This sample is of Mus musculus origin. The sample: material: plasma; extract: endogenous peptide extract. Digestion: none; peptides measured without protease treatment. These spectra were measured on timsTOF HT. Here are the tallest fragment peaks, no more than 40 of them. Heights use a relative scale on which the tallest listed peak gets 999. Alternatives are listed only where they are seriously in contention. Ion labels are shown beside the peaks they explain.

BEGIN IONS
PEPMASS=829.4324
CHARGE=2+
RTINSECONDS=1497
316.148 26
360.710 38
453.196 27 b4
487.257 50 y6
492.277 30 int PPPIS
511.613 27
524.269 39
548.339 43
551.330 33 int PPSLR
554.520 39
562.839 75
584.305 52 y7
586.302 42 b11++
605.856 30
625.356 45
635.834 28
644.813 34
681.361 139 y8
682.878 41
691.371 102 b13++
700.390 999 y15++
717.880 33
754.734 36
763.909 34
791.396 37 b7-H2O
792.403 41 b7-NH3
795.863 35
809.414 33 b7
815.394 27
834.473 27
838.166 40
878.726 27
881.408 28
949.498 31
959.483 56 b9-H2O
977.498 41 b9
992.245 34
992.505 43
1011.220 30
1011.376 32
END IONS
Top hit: EEPPSLRPAPPPISGGG
Certainty: high, 90%
Other contenders: none
Modifications: none | Formula: C73H116N20O24 | Calculated monoisotopic mass: 1656.8471 Da | Error: +1.9 ppm | Share of listed intensity explained: 65% | Bonds covered: 7 of 16 | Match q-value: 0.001 | From protein: Fibrinogen beta chain (Fgb, Q8K0E8) | Protein positions: 44-60 | Neutral mass: 1656.850 Da